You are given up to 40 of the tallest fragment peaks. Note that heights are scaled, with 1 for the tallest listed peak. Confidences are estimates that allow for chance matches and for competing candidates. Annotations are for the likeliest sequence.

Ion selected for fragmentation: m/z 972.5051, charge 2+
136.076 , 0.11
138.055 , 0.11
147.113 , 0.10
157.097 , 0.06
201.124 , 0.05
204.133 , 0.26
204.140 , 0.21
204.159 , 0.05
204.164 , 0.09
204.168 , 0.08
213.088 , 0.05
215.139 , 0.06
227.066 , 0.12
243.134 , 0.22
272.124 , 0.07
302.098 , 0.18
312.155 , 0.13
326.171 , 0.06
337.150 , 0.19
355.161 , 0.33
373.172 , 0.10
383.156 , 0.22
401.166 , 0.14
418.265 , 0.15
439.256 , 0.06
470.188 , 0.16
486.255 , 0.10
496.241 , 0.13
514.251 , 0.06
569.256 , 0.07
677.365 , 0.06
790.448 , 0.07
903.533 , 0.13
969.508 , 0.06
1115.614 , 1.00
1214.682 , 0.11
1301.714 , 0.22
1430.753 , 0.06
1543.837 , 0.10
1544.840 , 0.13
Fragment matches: y1 147.113, y4 418.265, y6 677.365, y7 790.448, y8 903.533, y10 1115.614, y11 1214.682, y12 1301.714, y13 1430.753, y14 1543.837, b3 302.098, b4 401.166, b5 514.251, b2-H2O 227.066, b4-H2O 383.156, b5-H2O 496.241, a4 373.172, a5 486.255, internal GV 157.097, internal PD 213.088, internal LE-CO 215.139, internal LE 243.134, internal DGV 272.124, internal VPD 312.155, internal PDI 326.171, internal PDIL 439.256, y14 M+1 1544.840
Sequence: EDGVLESVPDILC(+57.02)VSAIK
Conf.: 0.99
Intensity explained: 69%
Bonds covered: 11 of 17
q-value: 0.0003

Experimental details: Proteolytic enzyme: trypsin. Mass spectrometer used: Q Exactive.